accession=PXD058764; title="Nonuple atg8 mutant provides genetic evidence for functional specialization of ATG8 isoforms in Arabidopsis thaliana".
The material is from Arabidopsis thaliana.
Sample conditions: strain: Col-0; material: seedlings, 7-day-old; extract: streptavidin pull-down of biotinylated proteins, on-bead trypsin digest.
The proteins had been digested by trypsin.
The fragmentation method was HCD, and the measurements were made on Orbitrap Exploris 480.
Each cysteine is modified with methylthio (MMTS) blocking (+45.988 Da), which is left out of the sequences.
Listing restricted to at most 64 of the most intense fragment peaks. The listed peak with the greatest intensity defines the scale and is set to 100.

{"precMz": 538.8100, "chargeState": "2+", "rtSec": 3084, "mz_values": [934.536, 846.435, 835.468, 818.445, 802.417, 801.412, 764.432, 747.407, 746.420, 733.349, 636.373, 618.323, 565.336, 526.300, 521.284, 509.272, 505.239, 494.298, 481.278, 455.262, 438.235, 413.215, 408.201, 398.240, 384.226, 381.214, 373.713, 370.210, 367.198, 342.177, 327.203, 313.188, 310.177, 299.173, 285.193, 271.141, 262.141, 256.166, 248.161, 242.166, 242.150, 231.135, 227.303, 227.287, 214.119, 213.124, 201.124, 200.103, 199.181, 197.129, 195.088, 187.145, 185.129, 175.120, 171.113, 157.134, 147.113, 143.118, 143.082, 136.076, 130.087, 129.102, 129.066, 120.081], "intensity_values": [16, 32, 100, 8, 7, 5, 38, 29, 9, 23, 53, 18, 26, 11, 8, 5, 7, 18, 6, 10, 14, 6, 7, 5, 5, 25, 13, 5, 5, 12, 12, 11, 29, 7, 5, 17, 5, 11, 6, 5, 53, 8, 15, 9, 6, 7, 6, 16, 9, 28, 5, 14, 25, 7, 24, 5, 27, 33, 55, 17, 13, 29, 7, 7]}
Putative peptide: AAVAQAALAYK [0.99]
Molecular formula: C49H81N13O14
Monoisotopic mass: 1075.6026 Da
Precursor mass error: +2.6 ppm
Observed mass: 1075.605 Da
Order taken from the database: none
What each peak is: 129.102 y1-H2O | 130.087 y1-NH3 | 136.076 imm Y | 143.082 b2 | 143.118 internal-AV-CO | 147.113 y1 | 157.134 internal-AL-CO | 171.113 internal-AV | 185.129 internal-AL | 200.103 internal-AQ | 242.150 b3 | 256.166 internal-AAL | 271.141 internal-AQA | 285.193 a4 | 299.173 internal-VAQ | 310.177 y2 | 313.188 b4 | 327.203 internal-AALA | 342.177 internal-AQAA | 370.210 internal-AVAQ | 381.214 y3 | 384.226 internal-QAAL | 494.298 y4 | 565.336 y5 | 636.373 y6 | 747.407 y7-NH3 | 764.432 y7 | 818.445 y8-NH3 | 835.468 y8 | 934.536 y9